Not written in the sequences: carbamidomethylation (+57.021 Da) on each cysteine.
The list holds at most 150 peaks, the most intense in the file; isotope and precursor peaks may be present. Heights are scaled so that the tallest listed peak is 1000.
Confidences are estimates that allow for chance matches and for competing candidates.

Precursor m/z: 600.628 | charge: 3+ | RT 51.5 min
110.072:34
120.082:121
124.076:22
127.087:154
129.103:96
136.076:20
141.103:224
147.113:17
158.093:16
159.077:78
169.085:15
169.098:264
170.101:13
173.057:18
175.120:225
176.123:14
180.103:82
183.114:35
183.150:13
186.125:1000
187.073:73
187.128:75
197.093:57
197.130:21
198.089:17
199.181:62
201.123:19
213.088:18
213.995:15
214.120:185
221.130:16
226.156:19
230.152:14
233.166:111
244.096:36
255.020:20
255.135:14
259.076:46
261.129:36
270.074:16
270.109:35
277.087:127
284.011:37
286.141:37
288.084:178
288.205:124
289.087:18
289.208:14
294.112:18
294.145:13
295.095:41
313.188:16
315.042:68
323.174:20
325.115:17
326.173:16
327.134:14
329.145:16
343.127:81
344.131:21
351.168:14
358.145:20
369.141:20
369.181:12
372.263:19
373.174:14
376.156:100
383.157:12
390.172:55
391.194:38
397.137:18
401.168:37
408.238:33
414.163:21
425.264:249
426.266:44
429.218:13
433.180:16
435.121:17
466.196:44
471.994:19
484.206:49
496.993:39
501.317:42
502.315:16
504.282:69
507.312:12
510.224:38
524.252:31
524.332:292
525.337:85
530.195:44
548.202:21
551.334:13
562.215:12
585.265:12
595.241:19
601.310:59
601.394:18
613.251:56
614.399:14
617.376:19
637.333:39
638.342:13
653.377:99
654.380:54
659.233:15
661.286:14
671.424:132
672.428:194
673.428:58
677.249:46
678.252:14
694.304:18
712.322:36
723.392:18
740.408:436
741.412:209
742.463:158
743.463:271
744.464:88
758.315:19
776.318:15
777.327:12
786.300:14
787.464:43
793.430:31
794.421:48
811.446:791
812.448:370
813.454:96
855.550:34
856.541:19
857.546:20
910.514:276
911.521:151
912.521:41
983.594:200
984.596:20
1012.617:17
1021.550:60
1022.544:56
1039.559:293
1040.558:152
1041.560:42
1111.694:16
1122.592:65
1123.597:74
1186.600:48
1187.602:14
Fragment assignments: 175.12 [y(1)], 288.21 [y(2)], 425.26 [y(3)], 524.33 [y(4)], 653.38 [y(5)], 740.41 [y(6)], 811.45 [y(7)], 910.51 [y(8)], 1039.56 [y(9)], 1186.60 [y(10)], 214.12 [b(2)], 329.15 [b(3)], 158.09 [y(1)-NH3], 408.24 [y(3)-NH3], 793.43 [y(7)-H2O], 794.42 [y(7)-NH3], 1021.55 [y(9)-H2O], 1122.59 [y(10)-CH4SO], 197.09 [b(2)-NH3], 369.14 [b(4)-NH3], 186.13 [a(2)], 159.08 [AS internal], 173.06 [DG internal], 259.08 [M(ox)E-H2O internal], 261.13 [LM(ox) internal], 277.09 [M(ox)E internal], 286.14 [GDL internal], 288.08 [DGD internal], 376.16 [DLM(ox) internal], 390.17 [LM(ox)E internal], 401.17 [DGDL internal], 433.18 [GDLM(ox) internal], 110.07 [imm(H)], 176.12 [y(1) isotope], 187.13 [a(2) isotope], 289.09 [DGD internal isotope], 289.21 [y(2) isotope], 426.27 [y(3) isotope], 525.34 [y(4) isotope], 654.38 [y(5) isotope], 741.41 [y(6) isotope], 812.45 [y(7) isotope], 813.45 [y(7) 2nd isotope], 911.52 [y(8) isotope], 912.52 [y(8) 2nd isotope], 1022.54 [y(9)-H2O isotope], 1040.56 [y(9) isotope], 1041.56 [y(9) 2nd isotope], 1123.60 [y(10)-CH4SO isotope], 1187.60 [y(10) isotope]
Putative peptide: NVDGDLM(ox)EVASEVHIR
ID confidence: confident, 99%
Modified residues: oxidation on M7; Monoisotopic mass: 1798.8520 Da; Intensity explained: 61%; Source protein: Ceramide kinase-like protein (CERKL, Q49MI3); Organism: Homo sapiens; Precursor neutral mass: 1798.862 Da

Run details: Organism: Homo sapiens. Fragmentation method: HCD.